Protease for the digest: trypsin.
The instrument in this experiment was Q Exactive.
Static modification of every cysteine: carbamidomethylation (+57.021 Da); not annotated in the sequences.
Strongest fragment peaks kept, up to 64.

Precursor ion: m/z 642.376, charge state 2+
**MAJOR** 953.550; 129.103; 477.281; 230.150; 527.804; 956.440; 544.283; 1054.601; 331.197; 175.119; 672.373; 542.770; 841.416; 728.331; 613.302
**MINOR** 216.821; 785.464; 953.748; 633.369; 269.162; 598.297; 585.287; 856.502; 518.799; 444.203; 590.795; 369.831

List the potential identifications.
#1 TKTPALKGSPQR [99%]

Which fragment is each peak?
| m/z | ion |
|---|---|
| 175.119 | y1+ |
| 230.150 | b2+ |
| 331.197 | b3+ |
| 477.281 | y9++ |
| 518.799 | y10-H2O++ |
| 527.804 | y10++ |
| 544.283 | y5+ |
| 633.369 | p-H2O++ |
| 672.373 | y6+ |
| 785.464 | y7+ |
| 856.502 | y8+ |
| 953.550 | y9+ |
| 1054.601 | y10+ |

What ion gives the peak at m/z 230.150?
m/z 230.150 is labelled b2+, which refers to the first 2 residues (TK), charge 1+.